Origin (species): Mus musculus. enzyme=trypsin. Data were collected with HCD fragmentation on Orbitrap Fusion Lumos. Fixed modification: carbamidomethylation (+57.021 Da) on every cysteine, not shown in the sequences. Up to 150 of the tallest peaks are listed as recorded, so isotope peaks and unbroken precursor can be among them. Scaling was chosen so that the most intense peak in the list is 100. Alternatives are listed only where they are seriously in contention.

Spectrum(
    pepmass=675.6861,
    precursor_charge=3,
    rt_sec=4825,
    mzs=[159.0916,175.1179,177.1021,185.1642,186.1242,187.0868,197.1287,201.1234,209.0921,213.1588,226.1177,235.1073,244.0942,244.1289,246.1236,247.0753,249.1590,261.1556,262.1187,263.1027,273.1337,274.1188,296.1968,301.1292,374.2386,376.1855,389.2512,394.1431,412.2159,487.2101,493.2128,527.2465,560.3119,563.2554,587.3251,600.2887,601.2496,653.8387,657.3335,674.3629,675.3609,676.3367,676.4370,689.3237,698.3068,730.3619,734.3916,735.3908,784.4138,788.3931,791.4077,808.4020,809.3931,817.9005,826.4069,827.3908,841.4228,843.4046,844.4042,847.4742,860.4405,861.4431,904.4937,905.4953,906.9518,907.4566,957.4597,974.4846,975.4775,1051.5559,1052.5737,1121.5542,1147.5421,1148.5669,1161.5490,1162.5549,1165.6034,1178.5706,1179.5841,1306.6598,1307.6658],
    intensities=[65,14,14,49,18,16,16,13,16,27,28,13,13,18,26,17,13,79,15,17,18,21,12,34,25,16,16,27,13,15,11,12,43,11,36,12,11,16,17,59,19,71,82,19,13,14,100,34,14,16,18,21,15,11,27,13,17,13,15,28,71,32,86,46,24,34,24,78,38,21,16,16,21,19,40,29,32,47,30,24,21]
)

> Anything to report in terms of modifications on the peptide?
Nope.

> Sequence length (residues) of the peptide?
Residue count: 16.

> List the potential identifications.
KIVMDFLGFNWNWINK (confidence 99%)

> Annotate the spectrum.
159.09 [immonium W] | 185.16 [internal-IV-CO] | 213.16 [internal-IV] | 235.11 [internal-DF-CO] | 244.13 [y2-NH3] | 247.08 [internal-MD] | 261.16 [y2] | 262.12 [internal-FN] | 263.10 [internal-DF] | 273.13 [internal-NW-CO] | 301.13 [internal-NW] | 374.24 [y3] | 376.19 [internal-DFL] | 394.14 [internal-MDF] | 487.21 [internal-WNW] | 493.21 [internal-VMDF] | 560.31 [y4] | 587.33 [b5] | 600.29 [internal-WNWI] | 601.25 [internal-NWNW] | 657.33 [y5-NH3] | 734.39 [b6] | 735.39 [b6 13C] | 817.90 [b13-NH3++] | 826.41 [b13++] | 843.40 [y6-NH3] | 847.47 [b7] | 860.44 [y6] | 861.44 [y6 13C] | 904.49 [b8] | 905.50 [b8 13C] | 957.46 [y7-NH3] | 974.48 [y7] | 1051.56 [b9] | 1121.55 [y8] | 1148.57 [b10-NH3] | 1161.55 [y9-NH3] | 1162.55 [y9-NH3 13C] | 1165.60 [b10] | 1178.57 [y9] | 1179.58 [y9 13C]

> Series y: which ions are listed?
y2, y3, y4, y6, y7, y8 and y9.

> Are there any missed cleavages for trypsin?
Count: 1. Location: after K1.

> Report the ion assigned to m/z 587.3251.
What appears at m/z 587.3251 is b5, namely the first 5 residues (KIVMD), charge 1+.

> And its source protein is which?
Hypoxia-inducible factor 1-alpha inhibitor (Hif1an, Q8BLR9), residues 157 to 172.